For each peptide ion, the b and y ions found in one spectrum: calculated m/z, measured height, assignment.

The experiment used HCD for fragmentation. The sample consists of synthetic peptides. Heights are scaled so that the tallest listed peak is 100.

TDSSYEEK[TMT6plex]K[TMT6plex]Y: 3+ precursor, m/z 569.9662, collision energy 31
182.0812 3 y1+
217.0819 51 b2+
304.1139 7 b3+
391.1460 2 b4+
448.8021 21 y3++
513.3234 33 y4++
539.3391 18 y2+
577.8447 63 y5++
659.3764 60 y6++
702.8924 46 y7++
746.4084 100 y8++
803.9219 17 y9++

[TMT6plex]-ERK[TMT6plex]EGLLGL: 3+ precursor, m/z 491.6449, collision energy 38
132.1019 74 y1+
189.1234 100 y2+
258.1606 11 b2++
302.2074 11 y3+
359.2128 11 b1+
436.7896 7 b3++
472.3130 7 y5+
501.3109 22 b4++
515.3139 4 b2+
529.8216 44 b5++
557.8609 11 y8++
586.3636 100 b6++
601.3555 26 y6+
642.9056 48 b7++
671.4164 48 b8++

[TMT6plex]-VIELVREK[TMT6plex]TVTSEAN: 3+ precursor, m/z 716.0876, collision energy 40
133.0608 100 y1+
204.0979 33 y2+
329.2386 82 b1+
442.3227 32 b2+
470.3131 13 b6++
534.8344 5 b7++
571.3653 69 b3+
684.4493 47 b4+
713.4633 8 b8++
763.9872 10 b9++
783.5178 18 b5+
788.4488 6 y12++
813.5214 6 b10++
852.9701 3 y13++
864.0452 8 b11++
907.5612 8 b12++
909.5121 6 y14++
972.0825 18 b13++
1068.6615 5 b7+